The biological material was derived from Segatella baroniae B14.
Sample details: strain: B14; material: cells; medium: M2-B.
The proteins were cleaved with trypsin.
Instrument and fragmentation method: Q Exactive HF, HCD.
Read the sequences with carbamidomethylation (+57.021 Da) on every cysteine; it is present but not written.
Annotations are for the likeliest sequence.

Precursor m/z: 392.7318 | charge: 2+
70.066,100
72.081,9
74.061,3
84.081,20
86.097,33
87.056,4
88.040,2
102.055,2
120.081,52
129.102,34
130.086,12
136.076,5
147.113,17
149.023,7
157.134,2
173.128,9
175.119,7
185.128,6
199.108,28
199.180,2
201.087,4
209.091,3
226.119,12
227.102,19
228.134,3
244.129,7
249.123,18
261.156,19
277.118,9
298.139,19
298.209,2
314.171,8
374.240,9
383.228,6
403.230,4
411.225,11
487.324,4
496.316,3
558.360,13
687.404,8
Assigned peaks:
y1 147.113
y3 374.240
b2 201.087
b3 314.171
b4 411.225
y1-18 129.102
y1-17 130.086
a4 383.228
P immonium 70.066
K-17 immonium 84.081
L/I immonium 86.097
N immonium 87.056
E immonium 102.055
Possible identities:
1. AEIPNLK (65%)
2. AEIPLNK (15%)